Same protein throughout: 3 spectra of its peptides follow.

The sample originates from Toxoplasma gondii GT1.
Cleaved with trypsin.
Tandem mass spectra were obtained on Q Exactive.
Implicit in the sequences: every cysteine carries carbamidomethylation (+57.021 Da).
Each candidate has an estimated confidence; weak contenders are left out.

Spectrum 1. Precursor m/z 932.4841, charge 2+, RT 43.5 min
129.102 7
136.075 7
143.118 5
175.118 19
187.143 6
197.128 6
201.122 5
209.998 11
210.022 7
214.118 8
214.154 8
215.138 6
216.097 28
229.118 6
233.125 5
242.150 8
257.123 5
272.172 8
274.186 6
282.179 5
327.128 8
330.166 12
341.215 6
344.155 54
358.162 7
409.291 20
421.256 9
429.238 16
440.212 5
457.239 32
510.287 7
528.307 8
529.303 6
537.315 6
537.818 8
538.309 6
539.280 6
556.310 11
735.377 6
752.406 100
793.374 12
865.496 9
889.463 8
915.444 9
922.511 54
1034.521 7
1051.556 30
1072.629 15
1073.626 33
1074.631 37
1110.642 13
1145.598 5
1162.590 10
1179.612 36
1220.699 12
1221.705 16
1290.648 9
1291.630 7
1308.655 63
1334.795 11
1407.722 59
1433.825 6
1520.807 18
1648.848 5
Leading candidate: SQQIVEQEGLPSFFVR
Assignment confidence: firm, 99%
Lower-ranked matches: n/a
Fragment matches: 175.118 -> y1, 201.122 -> int. VE-CO, 214.154 -> int. QI-CO, 216.097 -> b2, 229.118 -> int. VE, 242.150 -> int. QI, 257.123 -> int. QQ, 274.186 -> y2, 327.128 -> b3-NH3, 341.215 -> int. QIV, 344.155 -> b3, 421.256 -> y3, 440.212 -> b4-NH3, 457.239 -> b4, 539.280 -> b5-NH3, 556.310 -> b5, 735.377 -> y6-NH3, 752.406 -> y6, 865.496 -> y7, 922.511 -> y8, 1034.521 -> y9-NH3, 1051.556 -> y9, 1162.590 -> y10-NH3, 1179.612 -> y10, 1290.648 -> y11-H2O, 1291.630 -> y11-NH3, 1308.655 -> y11, 1407.722 -> y12, 1520.807 -> y13

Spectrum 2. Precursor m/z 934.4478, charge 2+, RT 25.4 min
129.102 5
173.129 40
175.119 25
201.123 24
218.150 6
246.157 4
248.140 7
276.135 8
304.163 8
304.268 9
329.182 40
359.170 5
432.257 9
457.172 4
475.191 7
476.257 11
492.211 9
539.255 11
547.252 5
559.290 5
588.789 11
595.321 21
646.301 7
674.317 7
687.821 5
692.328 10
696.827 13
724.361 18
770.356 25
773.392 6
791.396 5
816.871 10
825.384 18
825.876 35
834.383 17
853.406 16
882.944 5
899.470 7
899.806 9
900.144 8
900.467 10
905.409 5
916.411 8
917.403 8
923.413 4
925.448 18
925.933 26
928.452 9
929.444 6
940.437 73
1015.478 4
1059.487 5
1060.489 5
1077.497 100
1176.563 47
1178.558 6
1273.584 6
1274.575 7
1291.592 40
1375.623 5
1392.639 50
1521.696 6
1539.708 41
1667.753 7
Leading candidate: SLQFTDVHSEEYKER
Assignment confidence: firm, 99%
Lower-ranked matches: n/a
Fragment matches: 173.129 -> a2, 175.119 -> y1, 201.123 -> b2, 248.140 -> int. QF-CO, 276.135 -> int. QF, 304.163 -> y2, 329.182 -> b3, 432.257 -> y3, 476.257 -> b4, 492.211 -> int. QFTD, 539.255 -> y8 2+, 559.290 -> b5-H2O, 588.789 -> y9 2+, 595.321 -> y4, 646.301 -> y10 2+, 674.317 -> b6-H2O, 687.821 -> y11-H2O 2+, 692.328 -> b6, 696.827 -> y11 2+, 724.361 -> y5, 770.356 -> y12 2+, 773.392 -> b7-H2O, 791.396 -> b7, 825.384 -> y13-H2O 2+, 825.876 -> y13-NH3 2+, 834.383 -> y13 2+, 853.406 -> y6, 923.413 -> y7-NH3, 925.448 -> precursor-H2O 2+, 925.933 -> precursor-NH3 2+, 928.452 -> b8, 940.437 -> y7, 1015.478 -> b9, 1059.487 -> y8-H2O, 1060.489 -> y8-H2O 13C, 1077.497 -> y8, 1176.563 -> y9, 1273.584 -> b11, 1274.575 -> y10-NH3, 1291.592 -> y10, 1375.623 -> y11-NH3, 1392.639 -> y11, 1521.696 -> y12-H2O, 1539.708 -> y12, 1667.753 -> y13

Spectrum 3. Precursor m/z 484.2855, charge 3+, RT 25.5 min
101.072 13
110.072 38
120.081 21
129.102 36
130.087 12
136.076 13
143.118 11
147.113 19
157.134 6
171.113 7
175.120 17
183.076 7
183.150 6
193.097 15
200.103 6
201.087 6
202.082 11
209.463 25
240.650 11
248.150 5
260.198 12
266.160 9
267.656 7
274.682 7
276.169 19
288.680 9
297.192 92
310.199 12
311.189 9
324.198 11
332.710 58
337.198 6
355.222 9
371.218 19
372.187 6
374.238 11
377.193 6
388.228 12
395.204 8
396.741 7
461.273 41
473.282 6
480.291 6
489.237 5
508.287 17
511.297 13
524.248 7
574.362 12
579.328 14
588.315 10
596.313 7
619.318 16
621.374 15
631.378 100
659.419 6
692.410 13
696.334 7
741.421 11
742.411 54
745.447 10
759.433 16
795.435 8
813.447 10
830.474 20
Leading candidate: HKELLAQGLSNLK
Assignment confidence: firm, 99%
Lower-ranked matches: n/a
Fragment matches: 101.072 -> immonium Q, 110.072 -> immonium H, 129.102 -> y1-H2O, 130.087 -> y1-NH3, 143.118 -> int. GL-CO, 147.113 -> y1, 171.113 -> int. GL, 200.103 -> int. AQ, 202.082 -> int. SN, 248.150 -> b2-H2O, 260.198 -> y2, 266.160 -> b2, 311.189 -> b5 2+, 371.218 -> y7-H2O 2+, 372.187 -> int. GLSN, 374.238 -> y3, 377.193 -> b3-H2O, 395.204 -> b3, 461.273 -> y4, 480.291 -> a4, 508.287 -> b4, 574.362 -> y5, 621.374 -> b5, 631.378 -> y6, 692.410 -> b6, 741.421 -> y7-H2O, 742.411 -> y7-NH3, 759.433 -> y7, 813.447 -> y8-NH3, 830.474 -> y8

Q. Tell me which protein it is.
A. Eukaryotic translation initiation factor 3 subunit C (TGGT1_294620, A0A125YXE7).

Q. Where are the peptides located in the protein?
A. SQQIVEQEGLPSFFVR (105-120), SLQFTDVHSEEYKER (459-473), HKELLAQGLSNLK (640-652).

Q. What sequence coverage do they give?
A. Together they cover 44 out of 971 residues (5%).